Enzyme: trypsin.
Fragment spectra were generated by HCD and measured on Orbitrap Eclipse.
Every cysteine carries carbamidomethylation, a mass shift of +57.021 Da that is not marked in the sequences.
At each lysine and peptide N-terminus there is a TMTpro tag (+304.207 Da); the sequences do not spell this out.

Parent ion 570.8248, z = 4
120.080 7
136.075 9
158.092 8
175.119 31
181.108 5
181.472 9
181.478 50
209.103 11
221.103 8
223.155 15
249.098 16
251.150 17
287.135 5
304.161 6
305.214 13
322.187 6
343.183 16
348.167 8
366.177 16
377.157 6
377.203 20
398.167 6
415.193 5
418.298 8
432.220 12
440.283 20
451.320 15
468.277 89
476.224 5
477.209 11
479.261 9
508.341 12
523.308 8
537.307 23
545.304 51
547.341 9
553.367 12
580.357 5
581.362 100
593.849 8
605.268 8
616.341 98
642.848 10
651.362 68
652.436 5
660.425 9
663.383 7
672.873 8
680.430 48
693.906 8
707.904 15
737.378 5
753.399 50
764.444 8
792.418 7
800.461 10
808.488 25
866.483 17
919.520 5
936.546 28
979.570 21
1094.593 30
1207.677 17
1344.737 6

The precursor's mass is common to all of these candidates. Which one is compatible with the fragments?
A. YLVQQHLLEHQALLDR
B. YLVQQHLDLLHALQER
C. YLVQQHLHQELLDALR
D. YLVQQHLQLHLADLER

Choice B (YLVQQHLDLLHALQER).

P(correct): 0.99
Annotation:
* 136.075 = imm(Y)
* 158.092 = y1-NH3
* 175.119 = y1
* 181.108 = internal HA-CO
* 209.103 = internal HA
* 223.155 = internal HL-CO
* 251.150 = internal HL
* 287.135 = y2-NH3
* 304.161 = y2
* 305.214 = whole tag
* 322.187 = internal LHA
* 366.177 = internal HLD
* 377.203 = y6++
* 415.193 = y3-NH3
* 432.220 = y3
* 440.283 = a1
* 468.277 = b1
* 479.261 = internal HLDL
* 537.307 = b6++
* 545.304 = y4
* 553.367 = a2
* 581.362 = b2
* 593.849 = b7++
* 616.341 = y5
* 642.848 = b8-NH3++
* 651.362 = b8++
* 652.436 = a3
* 672.873 = y11++
* 680.430 = b3
* 707.904 = b9++
* 753.399 = y6
* 764.444 = b10++
* 792.418 = y13-NH3++
* 808.488 = b4
* 866.483 = y7
* 919.520 = b5-NH3
* 936.546 = b5
* 979.570 = y8
* 1094.593 = y9
* 1207.677 = y10
* 1344.737 = y11